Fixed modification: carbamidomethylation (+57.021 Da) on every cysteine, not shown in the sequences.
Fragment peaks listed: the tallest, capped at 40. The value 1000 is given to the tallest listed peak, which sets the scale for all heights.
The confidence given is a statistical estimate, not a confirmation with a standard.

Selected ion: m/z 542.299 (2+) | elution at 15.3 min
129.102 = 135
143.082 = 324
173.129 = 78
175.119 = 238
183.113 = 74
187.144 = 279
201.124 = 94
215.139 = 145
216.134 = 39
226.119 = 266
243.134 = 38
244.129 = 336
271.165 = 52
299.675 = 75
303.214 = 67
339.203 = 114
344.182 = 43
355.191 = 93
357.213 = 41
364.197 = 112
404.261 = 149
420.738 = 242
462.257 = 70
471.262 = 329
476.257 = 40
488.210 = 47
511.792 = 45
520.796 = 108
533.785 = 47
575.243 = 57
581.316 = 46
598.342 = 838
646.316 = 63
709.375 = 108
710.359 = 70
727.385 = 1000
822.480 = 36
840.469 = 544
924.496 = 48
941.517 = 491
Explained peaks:
  143.08 b1
  175.12 y1
  187.14 int. TL-CO
  215.14 int. TL
  216.13 a2
  226.12 b2-H2O
  243.13 int. LE
  244.13 b2
  271.17 y4++
  299.68 y5++
  303.21 y2
  339.20 b3-H2O
  344.18 int. TLE
  355.19 y6-H2O++
  357.21 b3
  364.20 y6++
  404.26 y3
  420.74 y7++
  462.26 y8-H2O++
  471.26 y8++
  533.79 p-NH3++
  581.32 y5-NH3
  598.34 y5
  709.38 y6-H2O
  710.36 y6-NH3
  727.39 y6
  840.47 y7
  924.50 y8-NH3
  941.52 y8
Potential peptides:
* [+43.0058]-VTLEGHTKR | 99%
Modifications: carbamylation on the N-terminus
Bond coverage: 8 of 8
Protein: Coronin-1A (CORO1A, P31146)
Protein positions: 125-133
Precursor neutral mass: 1082.583 Da

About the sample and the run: Biological source: Homo sapiens. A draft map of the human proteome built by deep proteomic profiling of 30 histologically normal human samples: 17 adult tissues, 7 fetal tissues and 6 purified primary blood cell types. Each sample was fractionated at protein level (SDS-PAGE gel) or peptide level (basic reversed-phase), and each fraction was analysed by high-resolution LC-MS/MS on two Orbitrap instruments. Recorded for this sample: clinical group: histologically normal; time: adult; material: natural killer cells; extract: basic reversed-phase peptide fractionation; method: basic reversed-phase fractionation, LTQ Orbitrap Elite; fraction: 20. Which fragmentation method? HCD.